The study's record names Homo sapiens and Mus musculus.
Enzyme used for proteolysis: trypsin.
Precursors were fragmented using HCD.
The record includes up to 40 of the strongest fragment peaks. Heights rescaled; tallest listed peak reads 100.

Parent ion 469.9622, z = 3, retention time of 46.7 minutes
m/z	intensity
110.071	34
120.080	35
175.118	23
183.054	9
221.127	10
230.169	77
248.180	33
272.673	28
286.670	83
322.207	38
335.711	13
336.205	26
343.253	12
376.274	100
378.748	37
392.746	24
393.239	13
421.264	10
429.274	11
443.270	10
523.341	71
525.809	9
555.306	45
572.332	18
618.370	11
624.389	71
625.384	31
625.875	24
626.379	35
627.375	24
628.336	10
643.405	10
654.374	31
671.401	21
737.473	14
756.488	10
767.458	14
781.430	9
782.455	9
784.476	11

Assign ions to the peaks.
ion	m/z
y1	376.274
y2	523.341
y3	624.389
y4	737.473
b3	572.332
b3²⁺	286.670
b4	671.401
b4²⁺	336.205
b5²⁺	392.746
b6²⁺	443.270
b3-NH3	555.306
b4-NH3	654.374
b5-NH3	767.458
a4	643.405
imm(F)	120.080
whole tag	230.169

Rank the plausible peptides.
[+229.1629]-RGEVLTFK[+229.1629] [confident, 99%]

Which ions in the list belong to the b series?
b3, b4, b5 and b6.

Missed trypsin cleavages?
The missed-cleavage count is 1, with no cut after R1.